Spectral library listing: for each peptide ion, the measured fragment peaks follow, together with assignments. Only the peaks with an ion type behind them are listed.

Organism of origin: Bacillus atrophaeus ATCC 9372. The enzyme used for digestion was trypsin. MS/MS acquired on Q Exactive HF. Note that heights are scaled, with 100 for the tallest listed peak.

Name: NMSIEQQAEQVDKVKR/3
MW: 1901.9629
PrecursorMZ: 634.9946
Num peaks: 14
175.12 41 y1
218.10 51 a2
246.09 48 b2
315.11 22 b3-H2O
530.38 17 y4
655.86 18 y11-H2O++
656.36 40 y11-NH3++
720.38 20 y12-H2O++
729.39 65 y12++
744.47 16 y6
785.93 59 y13++
829.45 100 y14++
1001.57 31 y8
1072.61 26 y9
Conf.: confident, 99%

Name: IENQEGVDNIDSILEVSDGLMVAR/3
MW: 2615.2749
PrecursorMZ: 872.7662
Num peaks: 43
183.11 3 internal SI-H2O
201.12 5 internal SI
215.14 10 a2
229.12 3 internal ID
230.08 3 internal DN
243.11 4 internal NQ
243.13 24 b2
246.16 19 y2
298.14 9 internal IDS-H2O
316.15 4 internal IDS
342.20 3 internal LEV
343.16 4 internal DNI
345.22 16 y3
372.15 4 internal ENQ
458.19 4 internal DNID
476.26 26 y4
485.24 7 b4
589.35 8 y5
597.25 4 b5-NH3
614.27 17 b5
646.37 67 y6
752.35 3 b7-H2O
753.34 15 b7-NH3
761.40 39 y7
770.36 16 b7
830.41 3 y8-H2O
848.43 100 y8
868.36 4 b8-NH3
885.39 5 b8
947.50 60 y9
982.41 6 b9-NH3
999.43 14 b9
1058.53 9 y10-H2O
1076.54 60 y10
1112.52 12 b10
1171.61 4 y11-H2O
1189.62 42 y11
1227.54 6 b11
1296.57 26 b12-H2O
1314.57 12 b12
1389.73 5 y13
1409.66 7 b13-H2O
1410.63 7 b13-NH3
Conf.: confident, 99%

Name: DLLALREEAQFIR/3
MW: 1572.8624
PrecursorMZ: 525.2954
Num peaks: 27
120.08 6 imm F
157.13 7 internal LA-CO
158.09 2 y1-NH3
175.12 12 y1
185.13 5 internal LA
201.12 80 a2
229.12 25 b2
271.18 2 y2-NH3
288.20 2 y2
342.20 4 b3
435.27 4 y3
563.33 3 y4
572.81 3 y9-NH3++
581.32 20 y9++
607.83 2 y10-H2O++
608.33 3 y10-NH3++
616.84 71 y10++
634.37 5 y5
664.38 2 y11-H2O++
664.87 3 y11-NH3++
665.37 3 y11-NH3++ isotope
673.38 100 y11++
763.41 3 y6
874.43 1 y7-H2O
892.46 6 y7
940.52 1 b8
1031.53 4 y8-NH3
Conf.: confident, 99%